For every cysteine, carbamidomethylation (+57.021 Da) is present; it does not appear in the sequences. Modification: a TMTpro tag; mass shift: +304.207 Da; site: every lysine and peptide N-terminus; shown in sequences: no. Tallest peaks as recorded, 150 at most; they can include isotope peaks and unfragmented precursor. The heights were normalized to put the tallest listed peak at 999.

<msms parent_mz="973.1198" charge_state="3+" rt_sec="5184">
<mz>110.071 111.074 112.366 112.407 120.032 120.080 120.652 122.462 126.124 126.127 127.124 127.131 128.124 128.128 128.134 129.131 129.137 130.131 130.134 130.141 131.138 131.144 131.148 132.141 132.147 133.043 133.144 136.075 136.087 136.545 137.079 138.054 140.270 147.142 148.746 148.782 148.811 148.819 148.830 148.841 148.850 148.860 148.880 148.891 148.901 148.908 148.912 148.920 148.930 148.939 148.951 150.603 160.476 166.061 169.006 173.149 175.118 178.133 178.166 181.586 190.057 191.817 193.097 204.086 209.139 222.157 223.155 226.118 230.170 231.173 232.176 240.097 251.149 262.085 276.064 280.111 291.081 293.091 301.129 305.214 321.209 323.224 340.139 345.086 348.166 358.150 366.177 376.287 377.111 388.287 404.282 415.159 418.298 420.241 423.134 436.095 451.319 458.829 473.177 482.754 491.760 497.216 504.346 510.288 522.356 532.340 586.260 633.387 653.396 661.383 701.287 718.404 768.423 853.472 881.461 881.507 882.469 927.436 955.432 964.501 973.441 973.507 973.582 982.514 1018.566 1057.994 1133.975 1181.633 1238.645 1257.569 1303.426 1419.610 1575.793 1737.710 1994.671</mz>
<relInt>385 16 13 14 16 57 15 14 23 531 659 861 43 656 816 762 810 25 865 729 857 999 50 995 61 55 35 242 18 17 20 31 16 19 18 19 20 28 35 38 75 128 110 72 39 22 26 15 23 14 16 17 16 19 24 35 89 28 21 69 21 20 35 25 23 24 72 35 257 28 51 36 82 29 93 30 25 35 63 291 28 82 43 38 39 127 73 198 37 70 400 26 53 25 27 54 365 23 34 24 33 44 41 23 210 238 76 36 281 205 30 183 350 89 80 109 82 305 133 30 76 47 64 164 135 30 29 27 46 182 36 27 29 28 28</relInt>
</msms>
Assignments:
- y1, 451.319
- y2, 522.356
- y3, 653.396
- y4, 768.423
- y5, 881.507
- y6, 1018.566
- y7, 1181.633
- y8, 1238.645
- b1, 404.282
- b2, 532.340
- b3, 661.383
- b4, 718.404
- b5, 881.461
- b6, 982.514
- b8, 1257.569
- b6-H2O, 964.501
- a1, 376.287
- a2, 504.346
- a3, 633.387
- a5, 853.472
- int(HL-CO), 223.155
- int(HL), 251.149
- int(TC), 262.085
- int(CD), 276.064
- int(YH), 301.129
- int(GYH), 358.150
- int(HLD), 366.177
- int(TCD), 377.111
- int(DCF), 423.134
- int(CDC), 436.095
- int(DGYH), 473.177
- int(HLDM), 497.216
- imm(H), 110.071
- imm(F), 120.080
- imm(C(cam)), 133.043
- imm(Y), 136.075
- cleaved tag, 305.214
- reporter ion, 126.124
- reporter ion, 126.127
- reporter ion, 127.124
- reporter ion, 127.131
- reporter ion, 128.124
- reporter ion, 128.128
- reporter ion, 128.134
- reporter ion, 129.131
- reporter ion, 129.137
- reporter ion, 130.131
- reporter ion, 130.134
- reporter ion, 130.141
- reporter ion, 131.138
- reporter ion, 131.144
- reporter ion, 131.148
- reporter ion, 132.141
- reporter ion, 132.147
- reporter ion, 133.144
- imm(H) isotope, 111.074
- imm(Y) isotope, 137.079
- b5 isotope, 882.469
Call: VQEGYTCDCFDGYHLDMAK (almost certain)
Molecular formula: C114[13C]14H191N27[15N]4O40S3
Error: -0.1 ppm
Explained intensity: 82%
Bonds covered: 15 of 18
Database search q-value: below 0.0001
Source protein: Latent-transforming growth factor beta-binding protein 1 (Ltbp1, Q8CG19)
Protein positions: 1630-1648
Measured neutral mass: 2916.338 Da

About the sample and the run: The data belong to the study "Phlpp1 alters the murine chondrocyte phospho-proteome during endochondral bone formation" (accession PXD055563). Sample from Mus musculus. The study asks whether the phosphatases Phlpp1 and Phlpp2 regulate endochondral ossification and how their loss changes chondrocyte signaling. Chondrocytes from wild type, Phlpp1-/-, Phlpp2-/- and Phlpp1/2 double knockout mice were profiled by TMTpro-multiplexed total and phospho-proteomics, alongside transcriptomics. The peptides come from proteins digested with trypsin. The spectra were recorded on Orbitrap Fusion Lumos.